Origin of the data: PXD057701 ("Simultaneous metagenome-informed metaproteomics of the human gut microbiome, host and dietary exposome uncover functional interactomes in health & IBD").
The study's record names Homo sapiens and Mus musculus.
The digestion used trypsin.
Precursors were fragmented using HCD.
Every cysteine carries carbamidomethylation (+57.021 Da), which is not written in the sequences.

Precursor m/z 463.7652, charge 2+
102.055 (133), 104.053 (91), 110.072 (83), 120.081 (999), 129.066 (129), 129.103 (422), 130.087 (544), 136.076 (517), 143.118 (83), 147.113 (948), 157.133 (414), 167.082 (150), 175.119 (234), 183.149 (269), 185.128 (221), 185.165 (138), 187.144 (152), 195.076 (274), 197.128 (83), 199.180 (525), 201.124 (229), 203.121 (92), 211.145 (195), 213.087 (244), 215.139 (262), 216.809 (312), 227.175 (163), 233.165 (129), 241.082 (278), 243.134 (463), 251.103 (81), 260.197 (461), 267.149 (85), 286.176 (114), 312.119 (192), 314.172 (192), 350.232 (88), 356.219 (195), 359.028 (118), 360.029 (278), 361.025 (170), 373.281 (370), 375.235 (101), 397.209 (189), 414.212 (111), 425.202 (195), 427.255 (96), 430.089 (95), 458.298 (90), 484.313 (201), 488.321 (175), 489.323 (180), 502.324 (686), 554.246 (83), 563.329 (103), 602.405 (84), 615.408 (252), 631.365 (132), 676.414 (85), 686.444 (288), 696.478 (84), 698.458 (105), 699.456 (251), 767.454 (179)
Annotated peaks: 147.113 y1 +K, 260.197 y2 +I, 373.281 y3 +L, 502.324 y4 +E, 615.408 y5 +L, 686.444 y6 +A, 241.082 b2 +[-17.0265]-QE, 312.119 b3 +A, 425.202 b4 +L, 554.246 b5 +E, 129.103 y1-18, 130.087 y1-17, 484.313 y4-18, 213.087 a2, 397.209 a4, 314.172 int EAL, 356.219 int LEL, 427.255 int ALEL, 102.055 imm. E
Possible peptides:
1. [-17.0265]-QEALELIK	high, 99%
PTMs: cyclisation to pyroglutamate on the N-terminus
Molecular formula: C42H71N9O14
Calculated monoisotopic mass: 925.5120 Da
Precursor error: +4.1 ppm
Share of listed intensity explained: 40%
Backbone bonds with an ion: 6 of 7